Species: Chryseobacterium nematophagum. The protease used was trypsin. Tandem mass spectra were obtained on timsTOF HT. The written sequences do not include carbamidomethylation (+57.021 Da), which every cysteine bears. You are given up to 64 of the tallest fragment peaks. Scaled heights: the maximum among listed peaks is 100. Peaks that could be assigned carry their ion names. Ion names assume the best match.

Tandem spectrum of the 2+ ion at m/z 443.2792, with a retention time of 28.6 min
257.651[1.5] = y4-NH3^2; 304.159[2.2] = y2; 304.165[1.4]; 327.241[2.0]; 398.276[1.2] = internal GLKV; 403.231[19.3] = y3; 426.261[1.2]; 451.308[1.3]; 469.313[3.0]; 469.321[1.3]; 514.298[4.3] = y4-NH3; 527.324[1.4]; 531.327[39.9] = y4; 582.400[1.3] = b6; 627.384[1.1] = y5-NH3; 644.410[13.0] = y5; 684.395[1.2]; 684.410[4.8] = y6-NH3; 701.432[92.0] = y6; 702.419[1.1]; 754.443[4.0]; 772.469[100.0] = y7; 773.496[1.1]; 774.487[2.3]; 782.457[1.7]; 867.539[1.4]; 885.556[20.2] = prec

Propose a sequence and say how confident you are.
IAGLKVER [0.99]

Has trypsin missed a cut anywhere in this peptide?
n = 1; after K5.

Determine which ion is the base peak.
Peak m/z 772.469 -> y7: the last 7 residues (AGLKVER), charge 1+.

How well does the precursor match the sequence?
The calculated value is m/z 443.2795, and the resulting error is -0.6 ppm.

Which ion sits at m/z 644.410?
At m/z 644.410 the ion is y5, which denotes the last 5 residues (LKVER), charge 1+.